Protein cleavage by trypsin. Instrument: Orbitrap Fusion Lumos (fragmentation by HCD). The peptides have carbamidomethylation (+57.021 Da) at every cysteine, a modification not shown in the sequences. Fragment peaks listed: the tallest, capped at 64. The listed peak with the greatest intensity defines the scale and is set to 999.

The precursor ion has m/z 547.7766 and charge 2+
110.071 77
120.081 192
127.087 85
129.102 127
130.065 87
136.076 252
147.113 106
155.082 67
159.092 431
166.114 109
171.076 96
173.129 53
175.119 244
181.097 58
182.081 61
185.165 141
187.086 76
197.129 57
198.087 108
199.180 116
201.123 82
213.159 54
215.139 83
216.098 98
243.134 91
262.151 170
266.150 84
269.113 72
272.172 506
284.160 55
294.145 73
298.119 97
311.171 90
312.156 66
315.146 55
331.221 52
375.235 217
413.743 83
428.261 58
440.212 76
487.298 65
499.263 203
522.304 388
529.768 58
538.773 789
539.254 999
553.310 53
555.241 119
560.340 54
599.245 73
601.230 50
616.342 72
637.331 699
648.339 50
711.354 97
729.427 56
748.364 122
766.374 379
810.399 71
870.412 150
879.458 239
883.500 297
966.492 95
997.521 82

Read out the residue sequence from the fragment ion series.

The precursor is at m/z 547.7766, its charge is 2+, and its neutral mass is 1093.539 Da.

y series, C-terminal residue first, counted from water plus a proton (19.018):
y1 175.119: +156.101 = R
y2 262.151: +87.032 = S
y3 375.235: +113.084 = L/I
y4 522.304: +147.069 = F
y5 637.331: +115.027 = tentatively D
y6 766.374: +129.043 = E
y7 879.458: +113.084 = L/I
y8 966.492: +87.034 = S
Interval from the last y ion to the full peptide (MH+): 128.05 = Q

Together the steps give QSLE<gap 115.027>FLSR, with each open stretch written as its mass. I and L are not distinguished.

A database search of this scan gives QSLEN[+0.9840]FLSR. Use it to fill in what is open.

115.027 = N[+0.9840] (calculated 115.027)
The whole peptide comes to 1093.540 Da, against 1093.539 measured.

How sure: confident
Ions assigned:
- 175.12: y1
- 262.15: y2
- 375.24: y3
- 522.30: y4
- 637.33: y5
- 766.37: y6
- 879.46: y7
- 966.49: y8
- 216.10: b2
- 748.36: y6-H2O
- 198.09: b2-H2O
- 311.17: b3-H2O
- 312.16: b3-NH3
- 440.21: b4-H2O
- 555.24: b5-H2O
- 538.77: prec-H2O^2
- 173.13: SL-CO internal
- 201.12: SL internal
- 215.14: LE-CO internal
- 243.13: LE internal
- 120.08: imm(F)